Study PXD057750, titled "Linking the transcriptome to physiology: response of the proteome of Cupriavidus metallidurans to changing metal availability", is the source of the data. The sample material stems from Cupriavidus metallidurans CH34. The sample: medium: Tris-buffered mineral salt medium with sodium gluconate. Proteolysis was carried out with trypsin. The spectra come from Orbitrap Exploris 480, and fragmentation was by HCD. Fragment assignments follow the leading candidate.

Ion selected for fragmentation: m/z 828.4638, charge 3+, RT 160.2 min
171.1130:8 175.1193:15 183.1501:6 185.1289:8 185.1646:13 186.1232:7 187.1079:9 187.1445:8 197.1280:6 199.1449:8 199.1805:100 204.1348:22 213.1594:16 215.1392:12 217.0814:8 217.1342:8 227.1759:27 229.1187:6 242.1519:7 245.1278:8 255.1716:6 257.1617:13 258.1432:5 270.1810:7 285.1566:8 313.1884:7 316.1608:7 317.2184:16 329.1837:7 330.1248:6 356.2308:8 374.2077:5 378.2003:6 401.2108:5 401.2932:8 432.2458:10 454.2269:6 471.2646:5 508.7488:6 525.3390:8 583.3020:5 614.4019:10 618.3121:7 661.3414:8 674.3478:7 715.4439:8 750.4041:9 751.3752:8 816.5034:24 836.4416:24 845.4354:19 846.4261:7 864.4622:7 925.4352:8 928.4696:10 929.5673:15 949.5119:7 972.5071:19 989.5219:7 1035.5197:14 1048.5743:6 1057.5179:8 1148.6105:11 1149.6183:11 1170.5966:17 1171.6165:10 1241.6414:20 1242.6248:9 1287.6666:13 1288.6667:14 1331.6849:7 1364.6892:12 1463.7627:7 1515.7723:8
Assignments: 175.1193: y1 +R, 401.2932: y3 +LI, 614.4019: y6 +GGV, 715.4439: y7 +T, 816.5034: y8 +T, 929.5673: y9 +I, 199.1449: b2 +VV, 270.1810: b3 +A, 525.3390: b6 +AAL
Top candidate: VVAAALVSPEDEIM[Oxidation]LITTGGVLIR 0.90
Modifications: oxidation on M14
Elemental formula: C110H191N27O35S
Theoretical neutral mass: 2482.3717 Da
Precursor mass error: -0.8 ppm
Backbone bonds with an ion: 9 of 23
Protein match: DNA gyrase subunit A (gyrA, Q1LQH7)
Organism: Cupriavidus metallidurans
Residues whose order the peaks leave open: A4-L6, V7-L15, G19-V21